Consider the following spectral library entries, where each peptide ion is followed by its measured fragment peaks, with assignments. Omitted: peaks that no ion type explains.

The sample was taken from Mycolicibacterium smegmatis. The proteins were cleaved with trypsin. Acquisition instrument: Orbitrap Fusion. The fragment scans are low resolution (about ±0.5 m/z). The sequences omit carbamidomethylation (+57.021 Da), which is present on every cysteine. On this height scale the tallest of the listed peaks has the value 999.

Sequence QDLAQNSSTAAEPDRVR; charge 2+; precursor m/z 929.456
(175.15,110) y1
(226.12,21) b2-H2O
(244.12,75) b2
(274.22,40) y2
(339.26,22) b3-H2O
(340.30,44) b3-NH3
(357.20,74) b3
(411.25,36) b4-NH3
(413.33,35) y3-NH3
(428.24,44) b4
(430.35,177) y3
(431.27,25) y3 iso1
(539.27,28) b5-NH3
(556.30,22) b5
(624.38,62) y5-H2O
(625.38,118) y5-NH3
(626.22,27) y5-NH3 iso1
(642.44,95) y5
(643.40,46) y5 iso1
(715.98,41) y13++
(740.35,22) b7-NH3
(751.37,28) y14++
(754.46,29) y6-NH3
(808.17,739) y15++
(825.49,28) y7-NH3
(920.85,999) parent-H2O++
(1084.65,29) y10-NH3
(1171.62,36) y11-NH3
Certainty: almost certain

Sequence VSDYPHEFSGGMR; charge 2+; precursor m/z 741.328
(136.10,217) imm(Y)
(159.11,172) a2
(175.14,240) y1
(187.10,250) b2
(284.16,445) b3-H2O
(302.13,458) b3
(437.17,187) a4
(460.84,902) y8++
(500.37,171) y9-H2O++
(507.35,218) y5
(509.41,848) y9++
(654.33,386) y6
(691.98,126) y12++
(732.59,134) parent-H2O++
(783.40,674) y7
(784.35,127) y7 iso1
(920.48,407) y8
(921.44,113) y8 iso1
(1017.57,999) y9
(1018.56,339) y9 iso1
Certainty: almost certain